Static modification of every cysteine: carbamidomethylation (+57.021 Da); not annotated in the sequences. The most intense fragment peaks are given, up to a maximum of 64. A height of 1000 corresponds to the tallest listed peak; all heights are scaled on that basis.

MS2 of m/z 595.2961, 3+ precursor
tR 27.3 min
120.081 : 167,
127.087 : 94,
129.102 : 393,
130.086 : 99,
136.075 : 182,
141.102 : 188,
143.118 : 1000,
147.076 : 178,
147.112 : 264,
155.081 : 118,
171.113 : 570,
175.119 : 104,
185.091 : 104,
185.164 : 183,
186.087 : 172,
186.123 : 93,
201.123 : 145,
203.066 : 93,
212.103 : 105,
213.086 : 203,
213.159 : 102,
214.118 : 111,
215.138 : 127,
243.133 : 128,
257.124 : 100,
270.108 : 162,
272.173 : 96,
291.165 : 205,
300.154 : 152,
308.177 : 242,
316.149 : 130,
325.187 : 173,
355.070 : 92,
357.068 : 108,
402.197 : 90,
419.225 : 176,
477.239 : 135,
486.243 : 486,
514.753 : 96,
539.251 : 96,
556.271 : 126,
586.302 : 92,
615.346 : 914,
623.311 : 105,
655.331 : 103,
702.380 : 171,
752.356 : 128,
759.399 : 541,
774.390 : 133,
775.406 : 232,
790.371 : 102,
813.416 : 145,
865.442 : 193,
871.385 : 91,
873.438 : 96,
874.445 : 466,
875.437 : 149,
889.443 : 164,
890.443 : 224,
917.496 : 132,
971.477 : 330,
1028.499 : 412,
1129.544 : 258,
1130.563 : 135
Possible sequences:
- GLEAANVTGPDGSPVQGSK (very likely)
PTMs: none
Monoisotopic mass: 1782.8748 Da
Matched intensity: 67%
Backbone bonds with an ion: 12 of 18
Protein's organism: Stylophora pistillata
Observed mass: 1782.866 Da
Interpreted peaks:
120.081 : 167 n/a,
127.087 : 94 internal GP-CO,
129.102 : 393 y1-H2O,
130.086 : 99 y1-NH3,
136.075 : 182 n/a,
141.102 : 188 n/a,
143.118 : 1000 a2,
147.076 : 178 n/a,
147.112 : 264 y1,
155.081 : 118 internal GP,
171.113 : 570 b2,
175.119 : 104 n/a,
185.091 : 104 internal SP,
185.164 : 183 n/a,
186.087 : 172 internal AN,
186.123 : 93 internal NV-CO,
201.123 : 145 internal VT,
203.066 : 93 n/a,
212.103 : 105 n/a,
213.086 : 203 internal PD,
213.159 : 102 n/a,
214.118 : 111 internal NV,
215.138 : 127 internal LE-CO,
243.133 : 128 internal LE,
257.124 : 100 internal AAN,
270.108 : 162 internal GPD,
272.173 : 96 n/a,
291.165 : 205 y3,
300.154 : 152 b3,
308.177 : 242 y6^2,
316.149 : 130 n/a,
325.187 : 173 internal PVQ,
355.070 : 92 n/a,
357.068 : 108 n/a,
402.197 : 90 y4-NH3,
419.225 : 176 y4,
477.239 : 135 y10-H2O^2,
486.243 : 486 y10^2,
514.753 : 96 y11^2,
539.251 : 96 b6-NH3,
556.271 : 126 b6,
586.302 : 92 n/a,
615.346 : 914 y6,
623.311 : 105 n/a,
655.331 : 103 n/a,
702.380 : 171 y7,
752.356 : 128 n/a,
759.399 : 541 y8,
774.390 : 133 n/a,
775.406 : 232 n/a,
790.371 : 102 n/a,
813.416 : 145 b9,
865.442 : 193 n/a,
871.385 : 91 n/a,
873.438 : 96 n/a,
874.445 : 466 n/a,
875.437 : 149 n/a,
889.443 : 164 n/a,
890.443 : 224 n/a,
917.496 : 132 n/a,
971.477 : 330 y10,
1028.499 : 412 y11,
1129.544 : 258 y12,
1130.563 : 135 n/a

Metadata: The material is from Stylophora pistillata. Sample details: material: whole body tissue; treatment: seawater pCO2 ~940 ppm; time: 62 days; medium: seawater at 28 C; method: Q Exactive HF, label-free. Protein digestion was performed with trypsin. Fragmentation = HCD.